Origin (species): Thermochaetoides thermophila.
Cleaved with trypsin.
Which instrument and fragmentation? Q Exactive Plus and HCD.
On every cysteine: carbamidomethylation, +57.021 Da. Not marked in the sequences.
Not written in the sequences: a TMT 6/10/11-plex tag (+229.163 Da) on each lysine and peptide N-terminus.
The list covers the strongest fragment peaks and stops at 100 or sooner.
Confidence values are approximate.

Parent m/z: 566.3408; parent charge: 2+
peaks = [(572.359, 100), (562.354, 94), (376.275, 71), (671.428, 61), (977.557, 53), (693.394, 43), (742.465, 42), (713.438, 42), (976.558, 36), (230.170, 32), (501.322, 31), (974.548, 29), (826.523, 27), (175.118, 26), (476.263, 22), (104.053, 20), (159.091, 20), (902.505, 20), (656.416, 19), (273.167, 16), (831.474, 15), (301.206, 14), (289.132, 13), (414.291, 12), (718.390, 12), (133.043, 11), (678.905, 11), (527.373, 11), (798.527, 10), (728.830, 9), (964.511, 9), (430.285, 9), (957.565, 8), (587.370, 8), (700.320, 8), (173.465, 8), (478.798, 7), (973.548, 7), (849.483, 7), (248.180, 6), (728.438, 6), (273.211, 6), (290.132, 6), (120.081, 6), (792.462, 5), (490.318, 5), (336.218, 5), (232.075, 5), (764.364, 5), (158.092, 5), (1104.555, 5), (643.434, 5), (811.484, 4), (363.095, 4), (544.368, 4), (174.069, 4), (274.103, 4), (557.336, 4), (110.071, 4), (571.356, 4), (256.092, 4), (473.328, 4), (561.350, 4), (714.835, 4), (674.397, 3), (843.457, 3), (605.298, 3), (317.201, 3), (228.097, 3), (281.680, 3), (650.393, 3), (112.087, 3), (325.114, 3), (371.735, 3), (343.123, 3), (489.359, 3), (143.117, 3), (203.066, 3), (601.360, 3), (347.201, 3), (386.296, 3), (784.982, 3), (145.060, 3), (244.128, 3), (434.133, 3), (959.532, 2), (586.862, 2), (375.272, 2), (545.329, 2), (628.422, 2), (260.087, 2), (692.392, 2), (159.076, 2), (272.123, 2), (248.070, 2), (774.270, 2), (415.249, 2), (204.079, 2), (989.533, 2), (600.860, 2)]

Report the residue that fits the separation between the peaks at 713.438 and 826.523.
Between the peaks lies a gap of 113.085, matching leucine or isoleucine (L/I), for which the residue mass is 113.084.

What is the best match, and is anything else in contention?
AILEGIMR (high, 99%)

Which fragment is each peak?
104.053 (imm. M) | 112.087 (imm. R-NH3) | 158.092 (y1-NH3) | 175.118 (y1) | 230.170 (whole tag) | 273.211 (a1) | 289.132 (y2-NH3) | 301.206 (b1) | 386.296 (a2) | 414.291 (b2) | 476.263 (y4) | 527.373 (b3) | 557.336 (precursor-H2O++) | 628.422 (a4) | 656.416 (b4) | 713.438 (b5) | 718.390 (y6) | 798.527 (a6) | 826.523 (b6) | 831.474 (y7) | 957.565 (b7)

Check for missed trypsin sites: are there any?
Zero.